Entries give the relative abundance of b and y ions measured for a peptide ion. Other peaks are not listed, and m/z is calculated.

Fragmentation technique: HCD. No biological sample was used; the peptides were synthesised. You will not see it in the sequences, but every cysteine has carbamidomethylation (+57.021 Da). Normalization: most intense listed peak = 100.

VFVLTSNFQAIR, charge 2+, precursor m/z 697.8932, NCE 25
"175.119","12" (y1);"247.144","94" (b2);"288.203","6" (y2);"346.213","63" (b3)
"359.240","12" (y3);"459.297","10" (b4);"468.749","4" (y8^2);"487.299","10" (y4)
"525.291","6" (y9^2);"560.344","5" (b5);"574.825","11" (y10^2);"634.367","11" (y5)
"647.376","1" (b6);"648.359","2" (y11^2);"748.410","17" (y6);"761.419","1" (b7)
"835.442","53" (y7);"908.488","2" (b8);"936.490","100" (y8);"1036.546","1" (b9)
"1049.574","72" (y9);"1107.583","2" (b10);"1148.642","38" (y10);"1220.667","1" (b11)
"1295.711","2" (y11)

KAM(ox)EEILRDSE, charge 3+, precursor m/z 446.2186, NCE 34
"148.060","58" (y1);"174.091","2" (b3^2);"200.139","7" (b2);"235.092","5" (y2)
"238.612","1" (b4^2);"253.614","5" (y4^2);"310.156","1" (y5^2);"347.175","12" (b3)
"350.119","1" (y3);"366.698","1" (y6^2);"476.217","22" (b4);"494.268","4" (b8^2)
"506.221","36" (y4);"551.782","9" (b9^2);"595.298","4" (b10^2);"605.260","39" (b5)
"619.305","100" (y5);"718.344","9" (b6);"732.389","23" (y6);"861.431","2" (y7)

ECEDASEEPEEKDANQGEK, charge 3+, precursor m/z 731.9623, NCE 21
"290.081","10" (b2);"419.123","3" (b3);"445.222","3" (y8^2);"509.744","4" (y9^2)
"575.278","2" (y5);"605.187","2" (b5);"622.791","48" (y11^2);"646.315","1" (y6)
"687.313","29" (y12^2);"751.834","37" (y13^2);"761.342","1" (y7);"795.350","100" (y14^2)
"830.868","43" (y15^2);"888.382","47" (y16^2);"952.903","46" (y17^2);"1032.919","1" (y18^2)
"1244.575","1" (y11)

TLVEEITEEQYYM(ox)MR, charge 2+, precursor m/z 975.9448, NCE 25
"175.119","15" (y1);"215.139","33" (b2);"314.207","18" (b3);"443.250","15" (b4)
"453.195","27" (y3);"572.293","35" (b5);"616.258","34" (y4);"685.377","22" (b6)
"779.321","25" (y5);"786.424","9" (b7);"907.380","30" (y6);"915.467","4" (b8)
"1036.423","40" (y7);"1044.510","4" (b9);"1165.465","35" (y8);"1172.568","4" (b10)
"1266.513","100" (y9);"1335.631","5" (b11);"1379.597","29" (y10);"1508.640","25" (y11)
"1637.682","18" (y12)

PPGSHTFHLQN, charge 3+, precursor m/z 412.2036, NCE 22
"133.061","56" (y1);"238.616","18" (b5^2);"261.119","15" (y2);"289.140","4" (b6^2)
"339.166","2" (b4);"374.203","9" (y3);"380.193","4" (y6^2);"431.204","100" (b8^2)
"476.225","4" (b5);"487.746","44" (b9^2);"520.749","2" (y9^2);"551.775","57" (b10^2)
"569.275","90" (y10^2);"577.273","4" (b6);"658.331","4" (y5);"724.341","11" (b7)
"759.378","14" (y6);"861.400","16" (b8);"974.484","3" (b9)

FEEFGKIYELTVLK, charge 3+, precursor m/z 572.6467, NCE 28
"147.113","16" (y1);"260.197","13" (y2);"277.118","57" (b2);"406.161","11" (b3)
"460.313","9" (y4);"582.355","16" (y10^2);"655.890","39" (y11^2);"702.440","14" (y6)
"720.411","100" (y12^2);"738.346","4" (b6);"784.932","43" (y13^2);"851.430","6" (b7)
"865.503","23" (y7);"978.587","14" (y8);"1163.703","3" (y10)